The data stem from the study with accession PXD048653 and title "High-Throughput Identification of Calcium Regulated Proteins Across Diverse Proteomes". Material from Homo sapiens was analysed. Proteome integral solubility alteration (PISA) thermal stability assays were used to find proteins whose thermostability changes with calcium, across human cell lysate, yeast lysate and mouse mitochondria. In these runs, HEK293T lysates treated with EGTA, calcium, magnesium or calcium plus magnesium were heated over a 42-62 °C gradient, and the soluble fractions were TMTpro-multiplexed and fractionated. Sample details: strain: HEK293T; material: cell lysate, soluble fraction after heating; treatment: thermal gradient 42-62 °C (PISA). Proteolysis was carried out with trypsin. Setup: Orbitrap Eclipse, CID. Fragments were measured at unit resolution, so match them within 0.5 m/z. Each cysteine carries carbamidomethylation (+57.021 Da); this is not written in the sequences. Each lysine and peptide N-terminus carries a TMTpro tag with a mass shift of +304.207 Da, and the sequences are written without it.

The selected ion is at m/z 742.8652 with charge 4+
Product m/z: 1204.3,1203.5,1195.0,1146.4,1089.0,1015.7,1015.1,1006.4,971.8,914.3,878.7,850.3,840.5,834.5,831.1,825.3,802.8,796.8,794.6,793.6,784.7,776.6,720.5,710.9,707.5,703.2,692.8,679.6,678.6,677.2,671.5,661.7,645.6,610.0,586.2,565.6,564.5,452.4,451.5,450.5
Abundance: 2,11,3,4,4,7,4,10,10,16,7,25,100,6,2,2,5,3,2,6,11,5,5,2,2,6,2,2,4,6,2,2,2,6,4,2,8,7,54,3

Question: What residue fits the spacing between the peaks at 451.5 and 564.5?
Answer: The gap comes to 113.0. The residue that fits is leucine or isoleucine (L/I), residue mass 113.1.

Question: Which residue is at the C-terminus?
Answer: Residue: lysine (K).

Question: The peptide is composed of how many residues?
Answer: 20 residues long.

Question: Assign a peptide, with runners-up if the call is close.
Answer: ERWEQGQADYMGADSFDNIK [0.99]

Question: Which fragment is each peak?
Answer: 840.5 [y(12)(2+)], 451.5 [y(1)], 850.3 [b(11)(2+)], 914.3 [b(13)(2+)], 1203.5 [b(18)(2+)], 784.7 [b(10)(2+)], 971.8 [b(14)(2+)], 1006.4 [b(15)-H2O(2+) or b(15)-NH3(2+)], 564.5 [y(2)], 878.7 [b(12)(2+)], 1015.7 [b(5)-H2O], 452.4 [y(1)+i], 793.6 [y(4)], 610.0 [b(7)(2+)], 678.6 [y(3)], 1015.1 [b(15)(2+)], 794.6 [y(4)+i], 679.6 [y(3)+i], 565.6 [y(2)+i]

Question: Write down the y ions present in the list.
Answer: y1, y2, y3, y4 and y12.